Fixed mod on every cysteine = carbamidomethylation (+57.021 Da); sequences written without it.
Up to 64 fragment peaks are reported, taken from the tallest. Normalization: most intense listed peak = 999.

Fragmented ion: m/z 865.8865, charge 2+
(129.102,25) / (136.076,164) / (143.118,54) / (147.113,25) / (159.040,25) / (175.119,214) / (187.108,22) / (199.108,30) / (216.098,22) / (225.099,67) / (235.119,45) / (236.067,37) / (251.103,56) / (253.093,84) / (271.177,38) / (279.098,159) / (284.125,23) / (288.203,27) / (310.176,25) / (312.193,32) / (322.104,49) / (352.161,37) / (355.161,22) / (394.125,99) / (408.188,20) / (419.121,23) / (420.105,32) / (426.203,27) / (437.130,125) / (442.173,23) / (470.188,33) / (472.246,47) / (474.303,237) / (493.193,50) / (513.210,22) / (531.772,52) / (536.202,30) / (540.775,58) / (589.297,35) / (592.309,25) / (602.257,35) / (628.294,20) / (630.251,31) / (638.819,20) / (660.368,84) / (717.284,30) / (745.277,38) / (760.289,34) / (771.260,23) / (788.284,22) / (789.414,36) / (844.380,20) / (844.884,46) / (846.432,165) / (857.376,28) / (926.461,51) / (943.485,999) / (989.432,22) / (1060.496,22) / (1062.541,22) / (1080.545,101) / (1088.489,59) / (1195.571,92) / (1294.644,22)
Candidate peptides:
- [Carbamyl]-DYDVDHPGEADSVLR	0.99
Calculated mass: 1729.7544 Da
Mass error: +2.4 ppm
Matched intensity: 79%
Bonds covered: 12 of 14
Order not shown by the fragments: A10-D11, S12-V13
Peak identities:
175.119,y1+
288.203,y2+
474.303,y4+
660.368,y6+
789.414,y7+
846.432,y8+
943.485,y9+
472.246,y9++
1080.545,y10+
540.775,y10++
1195.571,y11+
1294.644,y12+
159.040,b1+
322.104,b2+
437.130,b3+
536.202,b4+
788.284,b6+
271.177,y2-NH3+
926.461,y9-NH3+
1062.541,y10-H2O+
531.772,y10-H2O++
638.819,y12-H2O++
419.121,b3-H2O+
760.289,a6+
857.376,precursor-NH3++
187.108,internal SV
225.099,internal DH-CO
235.119,internal HP
251.103,internal YD-CO
253.093,internal DH
279.098,internal YD
284.125,internal PGE
352.161,internal VDH
355.161,internal PGEA
470.188,internal PGEAD
493.193,internal YDVD
136.076,imm(Y)

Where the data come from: The sample is from Homo sapiens. Protease for the digest: trypsin. Ion dissociation was performed by HCD.